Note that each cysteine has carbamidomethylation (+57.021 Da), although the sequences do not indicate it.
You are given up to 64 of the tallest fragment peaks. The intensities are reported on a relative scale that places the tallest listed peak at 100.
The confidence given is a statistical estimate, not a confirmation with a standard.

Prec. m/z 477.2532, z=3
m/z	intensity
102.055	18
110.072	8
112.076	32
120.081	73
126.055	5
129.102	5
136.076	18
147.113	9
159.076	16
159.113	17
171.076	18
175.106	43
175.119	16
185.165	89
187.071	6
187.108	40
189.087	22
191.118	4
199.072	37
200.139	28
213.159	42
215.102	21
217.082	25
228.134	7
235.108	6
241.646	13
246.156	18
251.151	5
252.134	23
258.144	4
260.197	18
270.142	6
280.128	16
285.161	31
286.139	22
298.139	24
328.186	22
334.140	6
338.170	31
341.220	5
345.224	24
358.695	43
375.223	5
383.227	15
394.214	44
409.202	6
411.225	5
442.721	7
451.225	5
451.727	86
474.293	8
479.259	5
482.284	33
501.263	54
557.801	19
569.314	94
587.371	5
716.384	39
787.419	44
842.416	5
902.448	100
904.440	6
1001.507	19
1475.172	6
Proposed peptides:
  ESVLVDAFSHVAR - confident
Precursor mass error: +1.1 ppm
Intensity explained: 78%
Cleavages seen: 11 of 12
From protein: Regulation of nuclear pre-mRNA domain-containing protein 1B (RPRD1B, Q9NQG5)
Location: 82-94
Taxon: Homo sapiens
Observed mass: 1428.738 Da
Annotated peaks: 902.448 = y(8); 569.314 = y(5); 185.165 = int VL-28; 451.727 = y(8)^2; 120.081 = imm(F); 501.263 = y(9)^2; 787.419 = y(7); 394.214 = y(7)^2; 358.695 = y(6)^2; 213.159 = int VL; 187.108 = int SV; 716.384 = y(6); 199.072 = b(2)-18; 482.284 = y(4); 285.161 = y(5)^2; 217.082 = b(2); 345.224 = y(3); 298.139 = b(3)-18; 189.087 = a(2); 328.186 = int LVD; 286.139 = int VDA; 215.102 = int VD; 1001.507 = y(9); 557.801 = y(10)^2; 246.156 = y(2); 102.055 = a(1); 159.113 = int SV-28; 175.119 = y(1); 159.076 = int DA-28; 241.646 = y(4)^2; 110.072 = imm(H); 442.721 = y(8)-18^2; 187.071 = int DA; 334.140 = int DAF; 235.108 = int FS; 411.225 = b(4)-18

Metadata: This one is from Homo sapiens. Sample details: run type: fraction series; strain: Hep3B; material: cells; health: hepatocellular carcinoma; method: Q Exactive, data-dependent LC-MS/MS; fraction: fraction 8. Fragmentation by HCD.